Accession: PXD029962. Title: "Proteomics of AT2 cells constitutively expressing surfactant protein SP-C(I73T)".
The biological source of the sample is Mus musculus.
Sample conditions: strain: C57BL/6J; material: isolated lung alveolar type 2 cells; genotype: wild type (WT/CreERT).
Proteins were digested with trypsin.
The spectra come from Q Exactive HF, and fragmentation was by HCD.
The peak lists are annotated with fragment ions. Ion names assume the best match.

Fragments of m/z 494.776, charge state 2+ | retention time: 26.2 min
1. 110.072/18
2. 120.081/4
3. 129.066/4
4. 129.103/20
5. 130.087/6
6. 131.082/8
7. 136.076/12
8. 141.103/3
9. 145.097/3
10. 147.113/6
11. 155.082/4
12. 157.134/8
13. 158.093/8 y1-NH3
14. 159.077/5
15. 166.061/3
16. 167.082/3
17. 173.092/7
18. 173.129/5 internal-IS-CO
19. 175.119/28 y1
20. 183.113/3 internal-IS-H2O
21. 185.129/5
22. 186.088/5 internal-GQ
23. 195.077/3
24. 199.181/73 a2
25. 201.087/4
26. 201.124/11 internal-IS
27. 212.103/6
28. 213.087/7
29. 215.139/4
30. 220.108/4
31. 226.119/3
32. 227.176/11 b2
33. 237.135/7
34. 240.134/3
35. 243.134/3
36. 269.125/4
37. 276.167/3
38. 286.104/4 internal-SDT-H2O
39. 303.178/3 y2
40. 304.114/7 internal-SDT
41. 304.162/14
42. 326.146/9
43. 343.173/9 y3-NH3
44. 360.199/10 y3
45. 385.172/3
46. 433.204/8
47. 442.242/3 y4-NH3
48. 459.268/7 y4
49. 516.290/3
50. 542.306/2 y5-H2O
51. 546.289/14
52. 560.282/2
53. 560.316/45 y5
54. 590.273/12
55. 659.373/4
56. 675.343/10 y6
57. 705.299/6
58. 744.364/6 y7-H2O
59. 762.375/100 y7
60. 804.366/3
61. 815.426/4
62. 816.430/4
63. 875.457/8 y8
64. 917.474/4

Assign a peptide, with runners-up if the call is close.
LISDTVGQR [high]

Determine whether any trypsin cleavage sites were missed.
No, none.

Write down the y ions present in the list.
y1, y2, y3, y4, y5, y6, y7 and y8.

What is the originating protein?
Microtubule-actin cross-linking factor 1, isoforms 6/7 (Macf1, Q69ZZ9), residues 1576 to 1584.